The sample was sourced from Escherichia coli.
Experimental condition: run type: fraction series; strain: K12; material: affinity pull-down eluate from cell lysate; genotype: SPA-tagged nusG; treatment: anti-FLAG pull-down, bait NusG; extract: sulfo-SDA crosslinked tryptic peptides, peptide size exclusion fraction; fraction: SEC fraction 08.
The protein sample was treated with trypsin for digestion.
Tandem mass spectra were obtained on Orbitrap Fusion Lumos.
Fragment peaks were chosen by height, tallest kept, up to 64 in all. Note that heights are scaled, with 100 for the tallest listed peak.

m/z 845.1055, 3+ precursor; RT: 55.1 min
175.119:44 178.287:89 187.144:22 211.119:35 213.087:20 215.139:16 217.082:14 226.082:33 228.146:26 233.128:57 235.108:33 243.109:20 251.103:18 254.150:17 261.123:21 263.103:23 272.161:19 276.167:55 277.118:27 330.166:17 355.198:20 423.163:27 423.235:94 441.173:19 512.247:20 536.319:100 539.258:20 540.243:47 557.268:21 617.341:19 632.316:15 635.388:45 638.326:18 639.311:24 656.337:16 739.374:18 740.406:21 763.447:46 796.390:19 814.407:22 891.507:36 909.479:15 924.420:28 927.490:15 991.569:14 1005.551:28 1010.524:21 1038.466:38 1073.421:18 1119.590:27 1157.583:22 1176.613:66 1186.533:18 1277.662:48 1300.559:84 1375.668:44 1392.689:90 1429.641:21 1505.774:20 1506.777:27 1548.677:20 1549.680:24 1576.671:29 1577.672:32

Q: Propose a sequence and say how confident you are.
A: QNASGVVTGLTIDTGNNQQVLFTR (firm)

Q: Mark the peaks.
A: [(175.119, "y1"), (187.144, "internal LT-CO"), (215.139, "internal LT"), (217.082, "internal DT"), (226.082, "b2-NH3"), (243.109, "b2"), (254.150, "internal TGL-H2O"), (272.161, "internal TGL"), (276.167, "y2"), (330.166, "internal TID"), (423.235, "y3"), (441.173, "b5-NH3"), (536.319, "y4"), (539.258, "b6-H2O"), (540.243, "b6-NH3"), (557.268, "b6"), (635.388, "y5"), (638.326, "b7-H2O"), (639.311, "b7-NH3"), (656.337, "b7"), (739.374, "b8-H2O"), (763.447, "y6"), (796.390, "b9-H2O"), (814.407, "b9"), (891.507, "y7"), (909.479, "b10-H2O"), (927.490, "b10"), (1005.551, "y8"), (1010.524, "b11-H2O"), (1119.590, "y9"), (1176.613, "y10"), (1277.662, "y11"), (1375.668, "y12-NH3"), (1392.689, "y12"), (1505.774, "y13"), (1506.777, "y13 13C")]

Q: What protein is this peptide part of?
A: Cell division protein YtfB (ytfB, P39310), residues 179 to 202.

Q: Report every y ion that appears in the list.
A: y1, y2, y3, y4, y5, y6, y7, y8, y9, y10, y11, y12 and y13.

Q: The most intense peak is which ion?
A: The ion observed at m/z 536.319 is y4. It represents the last 4 residues (LFTR), charge 1+.